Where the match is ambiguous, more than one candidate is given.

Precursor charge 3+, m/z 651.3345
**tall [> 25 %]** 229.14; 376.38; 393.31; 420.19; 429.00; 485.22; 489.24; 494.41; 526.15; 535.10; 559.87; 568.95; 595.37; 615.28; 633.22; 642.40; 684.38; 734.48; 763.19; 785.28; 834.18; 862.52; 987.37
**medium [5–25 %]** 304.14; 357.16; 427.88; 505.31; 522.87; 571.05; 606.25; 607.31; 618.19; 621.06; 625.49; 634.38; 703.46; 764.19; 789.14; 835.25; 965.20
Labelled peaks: y(2) +PL (229.14), y(3) +Q (357.16), y(4) +Q (485.22), y(6) +DY (763.19), y(7) +A (834.18), y(8) +M (965.20), b(3) +(tmt)-LDL (571.05), b(4) +I (684.38), b(5) +T (785.28), b(5) 2+ (393.31), b(7) +SD (987.37), b(7) 2+ (494.41), b(8) 2+ +M (559.87), b(9) 2+ +A (595.37), b(11) 2+ +DY (734.48), b(13) 2+ +QQ (862.52), b(12)-H2O 2+ (789.14), y(6) M+1 (764.19), y(7) M+1 (835.25)
Top hit: (tmt)-LDLITSDMADYQQPL (0.99)
Modifications: a TMT 6/10/11-plex tag on the N-terminus
Chemical formula: C83[13C]4H139N18[15N]O29S
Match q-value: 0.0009
Species: Homo sapiens
Measured neutral mass: 1950.982 Da

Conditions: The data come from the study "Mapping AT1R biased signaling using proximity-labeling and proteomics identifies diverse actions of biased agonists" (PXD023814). The sample material stems from Homo sapiens. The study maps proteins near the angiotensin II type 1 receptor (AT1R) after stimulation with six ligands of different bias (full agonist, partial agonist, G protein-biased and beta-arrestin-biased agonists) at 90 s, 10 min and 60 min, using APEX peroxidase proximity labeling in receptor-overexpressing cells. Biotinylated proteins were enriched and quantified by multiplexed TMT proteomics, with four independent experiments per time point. Experimental condition: material: cells (streptavidin-enriched proximity-labeled proteins); genotype: doxycycline-inducible AT1R-APEX overexpression; extract: biotin-streptavidin enrichment; method: TMT multiplexed labeling, Orbitrap. Peptides were produced with trypsin as the protease. Fragmentation = CID. The fragment scans are low resolution (about ±0.5 m/z).